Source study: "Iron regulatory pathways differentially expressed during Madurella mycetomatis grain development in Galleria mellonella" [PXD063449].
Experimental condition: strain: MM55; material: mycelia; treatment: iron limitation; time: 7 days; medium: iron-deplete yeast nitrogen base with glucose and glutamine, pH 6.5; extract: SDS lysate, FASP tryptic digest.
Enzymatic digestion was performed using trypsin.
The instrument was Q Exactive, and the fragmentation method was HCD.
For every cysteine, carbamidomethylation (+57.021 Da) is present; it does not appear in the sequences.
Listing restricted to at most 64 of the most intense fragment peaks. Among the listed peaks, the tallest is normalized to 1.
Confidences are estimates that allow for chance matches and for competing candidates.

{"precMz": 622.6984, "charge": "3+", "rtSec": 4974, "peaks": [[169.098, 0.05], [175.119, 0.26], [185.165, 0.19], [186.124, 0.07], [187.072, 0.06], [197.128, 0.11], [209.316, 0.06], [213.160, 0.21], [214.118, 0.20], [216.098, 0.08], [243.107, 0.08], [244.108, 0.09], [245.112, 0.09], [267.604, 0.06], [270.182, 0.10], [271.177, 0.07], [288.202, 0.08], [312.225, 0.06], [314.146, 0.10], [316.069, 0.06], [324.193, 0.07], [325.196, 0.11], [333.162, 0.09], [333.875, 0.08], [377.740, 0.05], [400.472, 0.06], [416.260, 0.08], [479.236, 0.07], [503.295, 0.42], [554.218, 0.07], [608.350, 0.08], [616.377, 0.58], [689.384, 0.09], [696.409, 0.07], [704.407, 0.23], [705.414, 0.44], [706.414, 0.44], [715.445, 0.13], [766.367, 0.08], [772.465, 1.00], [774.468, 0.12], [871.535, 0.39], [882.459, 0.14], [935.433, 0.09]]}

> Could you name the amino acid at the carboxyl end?
That is arginine (R).

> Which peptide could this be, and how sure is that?
#1 VLVANQAGEIVGVLSQLR (confidence 0.99)

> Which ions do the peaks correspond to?
175.119 y1; 288.202 y2; 416.260 y3; 503.295 y4; 616.377 y5; 715.445 y6; 772.465 y7; 871.535 y8; 213.160 b2; 312.225 b3; 696.409 b7; 882.459 b9; 271.177 y2-NH3; 185.165 a2; 187.072 int. GE; 216.098 int. SQ; 243.107 int. NQ; 270.182 int. IVG; 314.146 int. ANQ

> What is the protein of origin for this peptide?
Protein SDS23 (MMYC01_207966, A0A175VV60), residues 217 to 234.

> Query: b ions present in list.
b2, b3, b7 and b9.